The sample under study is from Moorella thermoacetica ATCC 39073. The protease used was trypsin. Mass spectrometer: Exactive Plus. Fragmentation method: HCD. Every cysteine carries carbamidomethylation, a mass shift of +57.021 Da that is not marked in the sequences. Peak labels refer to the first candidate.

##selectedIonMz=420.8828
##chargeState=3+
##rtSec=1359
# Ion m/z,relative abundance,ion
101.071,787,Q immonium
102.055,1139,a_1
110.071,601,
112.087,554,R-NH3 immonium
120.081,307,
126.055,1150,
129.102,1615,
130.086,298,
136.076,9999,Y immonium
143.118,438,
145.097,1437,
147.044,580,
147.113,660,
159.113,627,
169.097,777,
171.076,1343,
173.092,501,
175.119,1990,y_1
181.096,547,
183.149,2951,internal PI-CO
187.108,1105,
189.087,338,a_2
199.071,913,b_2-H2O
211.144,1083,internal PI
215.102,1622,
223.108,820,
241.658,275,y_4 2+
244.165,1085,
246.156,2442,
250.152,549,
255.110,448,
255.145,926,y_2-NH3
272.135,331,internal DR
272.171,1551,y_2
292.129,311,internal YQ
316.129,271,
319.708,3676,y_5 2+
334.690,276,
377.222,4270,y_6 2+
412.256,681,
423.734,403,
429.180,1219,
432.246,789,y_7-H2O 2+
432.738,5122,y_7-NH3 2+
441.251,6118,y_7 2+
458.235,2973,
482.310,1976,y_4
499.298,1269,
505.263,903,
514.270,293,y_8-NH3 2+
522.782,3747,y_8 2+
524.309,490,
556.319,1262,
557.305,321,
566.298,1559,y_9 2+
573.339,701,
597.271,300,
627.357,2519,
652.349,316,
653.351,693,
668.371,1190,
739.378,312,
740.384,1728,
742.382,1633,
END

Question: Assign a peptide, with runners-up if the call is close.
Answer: ESYQDRPIPR (confident, 99%)

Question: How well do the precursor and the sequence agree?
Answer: Compared with the calculated m/z (420.8826), the error amounts to +0.6 ppm.

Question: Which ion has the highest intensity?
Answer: m/z: 136.076 | Ion: Y immonium | Description: the immonium ion of tyrosine

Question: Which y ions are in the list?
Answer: y1, y2, y4, y5, y6, y7, y8 and y9.